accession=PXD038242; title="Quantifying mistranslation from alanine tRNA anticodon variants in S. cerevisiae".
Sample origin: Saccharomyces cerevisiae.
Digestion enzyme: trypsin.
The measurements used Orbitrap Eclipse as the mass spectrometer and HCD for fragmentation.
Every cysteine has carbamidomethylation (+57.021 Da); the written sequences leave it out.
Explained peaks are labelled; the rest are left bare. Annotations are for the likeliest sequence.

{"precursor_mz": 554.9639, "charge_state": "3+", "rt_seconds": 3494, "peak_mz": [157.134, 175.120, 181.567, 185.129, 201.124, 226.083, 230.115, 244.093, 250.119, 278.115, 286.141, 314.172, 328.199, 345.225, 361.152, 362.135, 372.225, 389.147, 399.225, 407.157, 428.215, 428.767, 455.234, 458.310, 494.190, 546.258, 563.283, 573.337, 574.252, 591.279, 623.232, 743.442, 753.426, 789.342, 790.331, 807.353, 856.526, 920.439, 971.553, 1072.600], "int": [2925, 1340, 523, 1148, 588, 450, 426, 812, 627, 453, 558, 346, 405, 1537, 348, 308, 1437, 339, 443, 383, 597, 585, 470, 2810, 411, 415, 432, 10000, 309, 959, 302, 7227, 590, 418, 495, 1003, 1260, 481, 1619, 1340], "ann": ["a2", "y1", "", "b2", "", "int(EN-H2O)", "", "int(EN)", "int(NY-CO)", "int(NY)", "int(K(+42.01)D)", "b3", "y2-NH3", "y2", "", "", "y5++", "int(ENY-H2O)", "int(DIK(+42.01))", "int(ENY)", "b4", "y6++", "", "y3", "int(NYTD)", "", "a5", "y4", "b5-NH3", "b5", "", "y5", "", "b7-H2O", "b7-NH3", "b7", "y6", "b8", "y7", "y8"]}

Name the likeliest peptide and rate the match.
- ALENYTDIK(+42.01)DIK(+42.01)R | 90%

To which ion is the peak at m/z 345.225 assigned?
The annotation at m/z 345.225 is y2, which stands for the last 2 residues (KR), charge 1+.

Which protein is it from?
Clathrin heavy chain (CHC1, P22137), residues 632 to 644.